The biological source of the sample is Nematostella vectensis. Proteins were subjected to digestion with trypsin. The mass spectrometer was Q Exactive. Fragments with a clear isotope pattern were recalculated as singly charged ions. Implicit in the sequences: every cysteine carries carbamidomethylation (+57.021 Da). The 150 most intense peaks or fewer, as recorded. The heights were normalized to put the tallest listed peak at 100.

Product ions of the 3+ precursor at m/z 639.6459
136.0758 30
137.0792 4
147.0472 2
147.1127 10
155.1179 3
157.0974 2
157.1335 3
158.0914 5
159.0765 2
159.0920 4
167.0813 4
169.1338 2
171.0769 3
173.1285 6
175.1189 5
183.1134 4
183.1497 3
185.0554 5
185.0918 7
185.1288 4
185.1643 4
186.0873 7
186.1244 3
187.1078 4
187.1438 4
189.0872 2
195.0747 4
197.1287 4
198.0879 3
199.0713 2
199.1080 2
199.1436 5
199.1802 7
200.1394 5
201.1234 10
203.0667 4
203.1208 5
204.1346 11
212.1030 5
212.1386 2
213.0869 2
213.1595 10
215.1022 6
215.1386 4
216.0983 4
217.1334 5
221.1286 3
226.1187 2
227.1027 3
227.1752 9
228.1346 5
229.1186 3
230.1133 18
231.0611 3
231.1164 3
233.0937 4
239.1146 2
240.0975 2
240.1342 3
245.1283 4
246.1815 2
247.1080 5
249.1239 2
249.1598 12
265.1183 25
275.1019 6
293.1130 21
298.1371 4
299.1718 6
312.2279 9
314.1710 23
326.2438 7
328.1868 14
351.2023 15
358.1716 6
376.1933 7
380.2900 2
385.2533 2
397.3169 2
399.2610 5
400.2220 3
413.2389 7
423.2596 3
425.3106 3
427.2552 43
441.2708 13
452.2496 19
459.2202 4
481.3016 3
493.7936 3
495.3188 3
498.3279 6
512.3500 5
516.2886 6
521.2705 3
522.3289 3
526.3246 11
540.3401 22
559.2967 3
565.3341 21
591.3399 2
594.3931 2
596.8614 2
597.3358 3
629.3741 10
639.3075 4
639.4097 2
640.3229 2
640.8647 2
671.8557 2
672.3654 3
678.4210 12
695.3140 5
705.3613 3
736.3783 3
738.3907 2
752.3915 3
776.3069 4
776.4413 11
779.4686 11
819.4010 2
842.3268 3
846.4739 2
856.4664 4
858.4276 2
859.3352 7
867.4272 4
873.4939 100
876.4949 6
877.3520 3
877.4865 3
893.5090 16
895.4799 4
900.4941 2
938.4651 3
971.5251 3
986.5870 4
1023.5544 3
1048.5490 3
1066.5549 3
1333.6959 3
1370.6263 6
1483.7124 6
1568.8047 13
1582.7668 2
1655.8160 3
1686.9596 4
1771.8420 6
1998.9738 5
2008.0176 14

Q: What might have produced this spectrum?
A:
1) TQQTSDDTFNTLLTFGK (confidence 0.99)

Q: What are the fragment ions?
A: 147.1127 y1, 186.1244 y2-H2O, 187.1078 y2-NH3, 204.1346 y2, 212.1030 b2-H2O, 213.0869 b2-NH3, 230.1133 b2, 231.1164 b2 iso1, 351.2023 y3, 358.1716 b3, 452.2496 y4, 459.2202 b4, 565.3341 y5, 678.4210 y6, 776.3069 b7, 779.4686 y7, 859.3352 b8-H2O, 877.3520 b8, 893.5090 y8, 1023.5544 y9-NH3

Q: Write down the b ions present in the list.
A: b2, b3, b4, b7 and b8.

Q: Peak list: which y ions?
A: y1, y2, y3, y4, y5, y6, y7 and y8.

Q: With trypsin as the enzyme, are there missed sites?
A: Missed cleavages: none.

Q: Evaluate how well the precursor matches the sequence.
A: The calculated m/z equals 639.6461; accordingly, the error equals -0.2 ppm.